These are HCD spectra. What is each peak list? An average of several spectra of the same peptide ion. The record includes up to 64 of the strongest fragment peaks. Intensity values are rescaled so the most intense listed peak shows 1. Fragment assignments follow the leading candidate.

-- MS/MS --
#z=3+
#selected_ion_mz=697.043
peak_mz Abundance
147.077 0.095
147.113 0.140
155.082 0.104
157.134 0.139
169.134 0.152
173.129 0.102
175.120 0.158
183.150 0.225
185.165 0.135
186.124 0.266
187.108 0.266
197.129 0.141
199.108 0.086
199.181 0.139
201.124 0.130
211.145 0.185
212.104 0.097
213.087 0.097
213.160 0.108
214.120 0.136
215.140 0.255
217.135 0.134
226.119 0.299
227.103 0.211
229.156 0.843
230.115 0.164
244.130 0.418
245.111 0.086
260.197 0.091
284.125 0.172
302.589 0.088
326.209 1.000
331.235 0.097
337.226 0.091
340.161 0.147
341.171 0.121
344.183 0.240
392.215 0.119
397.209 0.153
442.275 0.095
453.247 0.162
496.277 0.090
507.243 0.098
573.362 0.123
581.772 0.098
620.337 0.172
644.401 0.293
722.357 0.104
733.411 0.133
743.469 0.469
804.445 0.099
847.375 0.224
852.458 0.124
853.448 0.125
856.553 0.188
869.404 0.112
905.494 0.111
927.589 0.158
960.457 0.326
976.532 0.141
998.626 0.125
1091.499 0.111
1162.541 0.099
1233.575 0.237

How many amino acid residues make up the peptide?
It contains 19 residues.

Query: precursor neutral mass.
2088.107 Da, from (m/z − 1.00728) × 3.

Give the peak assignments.
147.113  y1 +K
260.197  y2 +L
331.235  y3 +A
573.362  y5 +LE
644.401  y6 +A
743.469  y7 +V
856.553  y8 +I
927.589  y9 +A
998.626  y10 +A
847.375  b7
960.457  b8 +L
1091.499  b9 +M
1162.541  b10 +A
581.772  b10++
1233.575  b11 +A

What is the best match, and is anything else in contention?
TTNNRMELMAAIVALEALK
Assignment confidence: 99%

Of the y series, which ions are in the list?
y1, y2, y3, y5, y6, y7, y8, y9 and y10.